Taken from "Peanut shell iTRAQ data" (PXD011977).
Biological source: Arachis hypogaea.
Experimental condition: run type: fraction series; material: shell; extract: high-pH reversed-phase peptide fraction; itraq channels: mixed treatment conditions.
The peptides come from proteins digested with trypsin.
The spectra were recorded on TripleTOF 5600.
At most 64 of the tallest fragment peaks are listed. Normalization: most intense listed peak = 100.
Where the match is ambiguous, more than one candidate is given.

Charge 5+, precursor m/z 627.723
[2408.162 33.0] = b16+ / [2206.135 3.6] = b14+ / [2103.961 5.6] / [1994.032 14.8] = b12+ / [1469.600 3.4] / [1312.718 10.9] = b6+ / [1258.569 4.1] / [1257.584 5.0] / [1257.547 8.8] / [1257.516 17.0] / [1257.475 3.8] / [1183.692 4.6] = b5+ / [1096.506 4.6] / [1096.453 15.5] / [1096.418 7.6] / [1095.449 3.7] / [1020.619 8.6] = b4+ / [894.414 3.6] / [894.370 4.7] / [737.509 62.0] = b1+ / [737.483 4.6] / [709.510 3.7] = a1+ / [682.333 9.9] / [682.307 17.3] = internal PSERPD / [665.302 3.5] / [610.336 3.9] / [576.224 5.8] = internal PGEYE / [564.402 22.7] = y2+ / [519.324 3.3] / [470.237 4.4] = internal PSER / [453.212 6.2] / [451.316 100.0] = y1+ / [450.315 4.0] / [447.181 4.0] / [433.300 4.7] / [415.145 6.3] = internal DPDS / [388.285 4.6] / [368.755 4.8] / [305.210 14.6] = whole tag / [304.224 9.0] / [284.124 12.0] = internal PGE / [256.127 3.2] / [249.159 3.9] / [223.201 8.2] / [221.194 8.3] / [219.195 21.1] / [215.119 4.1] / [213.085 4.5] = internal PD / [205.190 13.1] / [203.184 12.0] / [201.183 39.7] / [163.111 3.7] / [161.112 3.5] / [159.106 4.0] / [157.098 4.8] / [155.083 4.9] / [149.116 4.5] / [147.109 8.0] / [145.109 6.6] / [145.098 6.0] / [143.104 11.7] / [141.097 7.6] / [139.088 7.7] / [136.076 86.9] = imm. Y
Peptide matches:
1. (+304.21)-K(+304.21)PGEYEPSERPDPDSDYIK(+304.21) | near certain, 99%
Mods: an iTRAQ 8-plex tag on the N-terminus, an iTRAQ 8-plex tag on K1 and an iTRAQ 8-plex tag on K19; Formula: C118[13C]21H216N33[15N]3O45; Theoretical neutral mass: 3133.6336 Da; Share of listed intensity explained: 55%; Cleavages seen: 9 of 18; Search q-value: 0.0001; Precursor neutral mass: 3133.579 Da; Residues whose order the peaks leave open: P2-E4, P7-D12, P13-D14, S15-D16